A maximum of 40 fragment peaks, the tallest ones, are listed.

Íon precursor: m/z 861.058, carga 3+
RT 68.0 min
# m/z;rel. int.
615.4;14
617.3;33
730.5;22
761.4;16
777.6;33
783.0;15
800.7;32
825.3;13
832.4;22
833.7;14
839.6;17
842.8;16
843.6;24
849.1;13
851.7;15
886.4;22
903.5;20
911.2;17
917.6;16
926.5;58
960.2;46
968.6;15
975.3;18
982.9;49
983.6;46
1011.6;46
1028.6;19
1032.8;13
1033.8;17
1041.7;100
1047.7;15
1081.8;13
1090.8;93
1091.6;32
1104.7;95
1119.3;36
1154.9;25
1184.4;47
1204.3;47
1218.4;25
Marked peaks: 761.4 [y7+]; 832.4 [y8+ +A]; 903.5 [y9+ +A]; 777.6 [y15++]; 1028.6 [b9+]; 911.2 [b17++]; 968.6 [b18++ +D]; 1033.8 [b19++ +M]; 1090.8 [b20++ +L]; 1119.3 [b21++ +G]; 1154.9 [b22++ +A]; 1204.3 [b23++ +V]; 886.4 [y9-NH3+]
Best match: NHSVQM[Oxidation]VDTPGYADFAADMLGAVR (prob. 75%)
Measured neutral mass: 2580.152 Da

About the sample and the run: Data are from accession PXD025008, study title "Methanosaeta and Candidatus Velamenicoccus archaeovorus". Recorded for this sample: run type: fraction series; organism: Methanosaeta and Candidatus Velamenicoccus archaeovorus (enrichment culture); material: cells; medium: methanogenic medium with limonene as carbon source; extract: 10 000 S pellet (10kS cells); fraction: gel slice 02. Proteolysis was carried out with trypsin. The instrument in this experiment was LTQ Orbitrap Velos; ions were fragmented by CID. Fragments were measured at unit resolution, so match them within 0.5 m/z.